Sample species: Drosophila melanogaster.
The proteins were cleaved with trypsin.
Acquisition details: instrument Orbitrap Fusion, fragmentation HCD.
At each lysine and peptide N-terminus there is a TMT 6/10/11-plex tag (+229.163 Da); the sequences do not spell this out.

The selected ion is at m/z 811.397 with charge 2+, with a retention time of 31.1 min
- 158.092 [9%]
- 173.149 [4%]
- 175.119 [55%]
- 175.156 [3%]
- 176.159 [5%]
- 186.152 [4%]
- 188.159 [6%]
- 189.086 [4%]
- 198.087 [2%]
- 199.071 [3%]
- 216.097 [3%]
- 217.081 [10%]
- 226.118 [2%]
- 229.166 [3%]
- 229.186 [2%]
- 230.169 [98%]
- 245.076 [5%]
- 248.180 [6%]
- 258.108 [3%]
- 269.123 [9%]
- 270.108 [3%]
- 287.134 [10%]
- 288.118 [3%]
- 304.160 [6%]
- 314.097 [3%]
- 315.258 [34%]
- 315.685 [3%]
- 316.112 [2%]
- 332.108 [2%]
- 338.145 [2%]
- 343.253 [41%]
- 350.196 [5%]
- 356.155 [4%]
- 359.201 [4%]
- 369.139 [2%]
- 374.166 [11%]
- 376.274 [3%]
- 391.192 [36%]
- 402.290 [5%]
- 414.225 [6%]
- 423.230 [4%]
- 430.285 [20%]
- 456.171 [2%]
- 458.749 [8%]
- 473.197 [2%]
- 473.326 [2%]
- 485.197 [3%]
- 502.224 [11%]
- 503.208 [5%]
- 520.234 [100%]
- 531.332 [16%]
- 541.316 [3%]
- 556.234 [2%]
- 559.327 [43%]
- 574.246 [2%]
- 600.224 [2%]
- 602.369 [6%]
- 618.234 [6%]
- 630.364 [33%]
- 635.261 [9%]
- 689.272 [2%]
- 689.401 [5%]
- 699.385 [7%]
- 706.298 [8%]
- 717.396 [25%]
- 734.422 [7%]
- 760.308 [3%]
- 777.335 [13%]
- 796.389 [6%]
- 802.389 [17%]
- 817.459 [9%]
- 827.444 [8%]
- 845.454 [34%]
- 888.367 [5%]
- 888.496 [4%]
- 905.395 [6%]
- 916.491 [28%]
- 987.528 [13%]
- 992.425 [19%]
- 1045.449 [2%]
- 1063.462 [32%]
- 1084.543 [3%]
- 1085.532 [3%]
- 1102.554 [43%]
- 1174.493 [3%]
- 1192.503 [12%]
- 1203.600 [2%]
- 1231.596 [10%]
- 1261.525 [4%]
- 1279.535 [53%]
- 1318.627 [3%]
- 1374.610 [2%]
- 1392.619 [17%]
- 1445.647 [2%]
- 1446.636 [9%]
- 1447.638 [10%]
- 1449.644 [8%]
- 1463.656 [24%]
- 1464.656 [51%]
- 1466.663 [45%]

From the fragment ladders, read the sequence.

In neutral form, the 2+ precursor at m/z 811.397 has a mass of 1620.779 Da.

y ions read from the C-terminal end; the starting point is water plus a proton (19.018):
y1 175.119: +156.101 = R
y2 304.160: +129.041 = E
y3 391.192: +87.032 = S
y4 520.234: +129.042 = E
y5 635.261: +115.027 = D
y6 706.298: +71.037 = A
y7 777.335: +71.037 = A
y8 905.395: +128.060 = Q
y9 992.425: +87.030 = S
y10 1063.462: +71.037 = A
y11 1192.503: +129.041 = E
y12 1279.535: +87.032 = S
End of the y ladder to MH+: 342.25 = L/I with the terminal +229.16

Stepping through the b ions from the N-terminus, beginning from a proton (1.007):
b1 343.253: +342.246 = L/I with the terminal +229.16
b2 430.285: +87.032 = S
b3 559.327: +129.042 = E
b4 630.364: +71.037 = A
b5 717.396: +87.032 = S
b6 845.454: +128.058 = Q
b7 916.491: +71.037 = A
b8 987.528: +71.037 = A
b9 1102.554: +115.026 = D
b10 1231.596: +129.042 = E
b11 1318.627: +87.031 = S
Step from the final b ion to the whole peptide (MH+ - H2O): 285.15 = possibly E + R, or V + W (order not shown)

So the match is LSEASQAADESER, and its mass works out to 1620.779 Da. The mass differences alone cannot distinguish L from I.

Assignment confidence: firm, 99%
Labelled peaks:
175.119	y1
304.160	y2
391.192	y3
520.234	y4
635.261	y5
706.298	y6
777.335	y7
905.395	y8
992.425	y9
1063.462	y10
1192.503	y11
1279.535	y12
343.253	b1
430.285	b2
559.327	b3
630.364	b4
717.396	b5
845.454	b6
916.491	b7
987.528	b8
1102.554	b9
1231.596	b10
1318.627	b11
158.092	y1-NH3
287.134	y2-NH3
374.166	y3-NH3
502.224	y4-H2O
503.208	y4-NH3
618.234	y5-NH3
689.272	y6-NH3
760.308	y7-NH3
888.367	y8-NH3
1045.449	y10-H2O
1174.493	y11-H2O
1261.525	y12-H2O
541.316	b3-H2O
699.385	b5-H2O
827.444	b6-H2O
1084.543	b9-H2O
1085.532	b9-NH3
315.258	a1
402.290	a2
531.332	a3
602.369	a4
689.401	a5
817.459	a6
888.496	a7
1203.600	a10
802.389	parent-H2O++
189.086	int(SE-CO)
198.087	int(SQ-H2O)
199.071	int(SE-H2O)
216.097	int(SQ)
217.081	int(SE)
245.076	int(DE)
258.108	int(AAD)
270.108	int(SEA-H2O)
288.118	int(SEA)
314.097	int(DES-H2O)
316.112	int(ADE)
332.108	int(DES)
230.169	whole tag